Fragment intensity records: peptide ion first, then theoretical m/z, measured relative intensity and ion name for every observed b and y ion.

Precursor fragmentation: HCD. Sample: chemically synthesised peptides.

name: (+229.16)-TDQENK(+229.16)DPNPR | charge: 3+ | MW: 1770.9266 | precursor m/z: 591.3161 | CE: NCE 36
    picco 175.119 int. 20 [y1]
    picco 272.172 int. 40 [y2]
    picco 446.245 int. 70 [b2]
    picco 483.267 int. 740 [y4]
    picco 535.301 int. 10 [y7^2]
    picco 587.827 int. 30 [b6^2]
    picco 645.341 int. 1000 [b7^2]
    picco 663.852 int. 40 [y9^2]
    picco 703.346 int. 20 [b4]
    picco 750.888 int. 60 [b9^2]
    picco 799.415 int. 20 [b10^2]
    picco 817.389 int. 10 [b5]
$$$$

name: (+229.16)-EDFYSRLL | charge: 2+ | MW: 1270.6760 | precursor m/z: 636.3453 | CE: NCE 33
    picco 132.102 int. 60 [y1]
    picco 245.186 int. 170 [y2]
    picco 359.213 int. 190 [b1]
    picco 401.287 int. 30 [y3]
    picco 474.240 int. 820 [b2]
    picco 488.319 int. 60 [y4]
    picco 514.256 int. 1000 [b6^2]
    picco 570.798 int. 290 [b7^2]
    picco 621.308 int. 350 [b3]
    picco 651.382 int. 70 [y5]
    picco 784.371 int. 320 [b4]
    picco 798.451 int. 560 [y6]
    picco 871.404 int. 100 [b5]
    picco 913.478 int. 170 [y7]
$$$$

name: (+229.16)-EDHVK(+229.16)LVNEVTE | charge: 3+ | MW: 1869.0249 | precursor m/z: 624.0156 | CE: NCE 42
    picco 148.060 int. 333 [y1]
    picco 249.108 int. 333 [y2]
    picco 306.153 int. 565 [b3^2]
    picco 355.687 int. 188 [b4^2]
    picco 359.213 int. 130 [b1]
    picco 474.240 int. 899 [b2]
    picco 534.316 int. 986 [b5^2]
    picco 590.858 int. 667 [b6^2]
    picco 611.299 int. 1000 [b3]
    picco 640.392 int. 391 [b7^2]
    picco 697.414 int. 681 [b8^2]
    picco 710.367 int. 217 [b4]
    picco 761.935 int. 319 [b9^2]
    picco 1067.625 int. 14 [b5]
    picco 1180.709 int. 14 [b6]
$$$$